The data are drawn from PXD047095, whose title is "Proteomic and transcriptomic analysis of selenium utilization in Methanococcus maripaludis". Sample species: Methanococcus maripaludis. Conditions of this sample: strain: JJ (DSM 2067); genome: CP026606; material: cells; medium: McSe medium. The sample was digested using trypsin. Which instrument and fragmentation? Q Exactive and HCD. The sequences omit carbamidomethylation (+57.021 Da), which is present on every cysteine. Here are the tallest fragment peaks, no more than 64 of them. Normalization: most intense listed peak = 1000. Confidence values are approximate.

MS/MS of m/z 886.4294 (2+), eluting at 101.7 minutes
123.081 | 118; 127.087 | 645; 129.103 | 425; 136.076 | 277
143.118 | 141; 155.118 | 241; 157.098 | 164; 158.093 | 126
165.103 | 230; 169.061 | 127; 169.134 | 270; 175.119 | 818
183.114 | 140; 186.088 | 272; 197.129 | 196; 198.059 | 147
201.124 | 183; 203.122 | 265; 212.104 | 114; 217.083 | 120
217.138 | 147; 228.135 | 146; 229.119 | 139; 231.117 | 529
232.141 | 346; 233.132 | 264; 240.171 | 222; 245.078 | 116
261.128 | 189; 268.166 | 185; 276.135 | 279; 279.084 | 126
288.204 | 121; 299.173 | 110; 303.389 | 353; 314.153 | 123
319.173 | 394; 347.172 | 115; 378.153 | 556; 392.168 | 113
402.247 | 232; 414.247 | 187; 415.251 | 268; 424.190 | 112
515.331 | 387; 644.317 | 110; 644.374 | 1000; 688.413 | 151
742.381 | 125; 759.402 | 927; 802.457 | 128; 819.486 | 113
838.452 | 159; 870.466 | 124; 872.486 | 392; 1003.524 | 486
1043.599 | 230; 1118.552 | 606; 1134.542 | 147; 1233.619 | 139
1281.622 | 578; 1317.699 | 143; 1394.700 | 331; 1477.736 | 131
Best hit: VMM(+15.99)LYDMLDELGIGR
Confidence: 0.98
PTMs: oxidation on M3; Elemental formula: C76H126N18O24S3; Monoisotopic mass: 1770.8355 Da; Share of listed intensity explained: 58%; Cleavages seen: 12 of 14; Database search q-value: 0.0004; Source protein: Hydrogenase iron-sulfur subunit (vhcD, A0A2L1C8B3); Taxon: Methanococcus maripaludis; Observed mass: 1770.844 Da; Order taken from the database: V1-M2, G12-I13
Ions assigned: 136.08 (Imm-Y) | 158.09 (y1-NH3) | 175.12 (y1) | 201.12 (internal LD-CO) | 203.12 (a2) | 217.08 (internal DE-CO) | 228.14 (internal GIG) | 229.12 (internal LD) | 231.12 (b2) | 232.14 (y2) | 233.13 (internal M(+15.99)L-CO) | 245.08 (internal DE) | 261.13 (internal M(+15.99)L) | 279.08 (internal MM(+15.99)) | 314.15 (b3-CH4SO) | 378.15 (b3) | 392.17 (internal MM(+15.99)L) | 402.25 (y4) | 424.19 (internal M(+15.99)LY) | 515.33 (y5) | 644.37 (y6) | 742.38 (y7-NH3) | 759.40 (y7) | 872.49 (y8) | 1003.52 (y9) | 1118.55 (y10) | 1281.62 (y11) | 1394.70 (y12) | 1477.74 (y13-CH4SO)